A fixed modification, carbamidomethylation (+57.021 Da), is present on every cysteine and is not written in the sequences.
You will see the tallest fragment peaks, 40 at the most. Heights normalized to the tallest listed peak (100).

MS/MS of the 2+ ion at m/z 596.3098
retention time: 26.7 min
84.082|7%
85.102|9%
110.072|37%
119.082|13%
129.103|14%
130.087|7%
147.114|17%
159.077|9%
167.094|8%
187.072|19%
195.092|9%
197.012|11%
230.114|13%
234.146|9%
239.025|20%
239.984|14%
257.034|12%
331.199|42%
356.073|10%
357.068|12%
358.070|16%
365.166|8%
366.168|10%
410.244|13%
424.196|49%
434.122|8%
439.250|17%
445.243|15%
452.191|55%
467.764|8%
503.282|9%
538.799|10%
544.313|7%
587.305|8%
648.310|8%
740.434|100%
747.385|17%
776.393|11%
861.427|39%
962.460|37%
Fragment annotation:
84.08  immonium K-NH3
110.07  immonium H
129.10  y1-H2O+
130.09  y1-NH3+
147.11  y1+
159.08  a2+
187.07  b2+
230.11  a3+
234.15  y2+
331.20  y3+
410.24  int. PVVN
424.20  a5+
439.25  y8++
445.24  y4+
452.19  b5+
467.76  y9++
503.28  y10++
538.80  y11++
544.31  y5+
587.31  parent-H2O++
648.31  b7+
740.43  y7+
747.39  b8+
861.43  b9+
Candidate: DAAGHPVVNPSK
Confidence: 99%
PTMs: none
Formula: C51H82N16O17
Precursor mass error: +0.6 ppm
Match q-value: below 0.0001
Measured neutral mass: 1190.605 Da
Order taken from the database: P6-V7

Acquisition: The protease used was trypsin. The spectra were recorded on Q Exactive.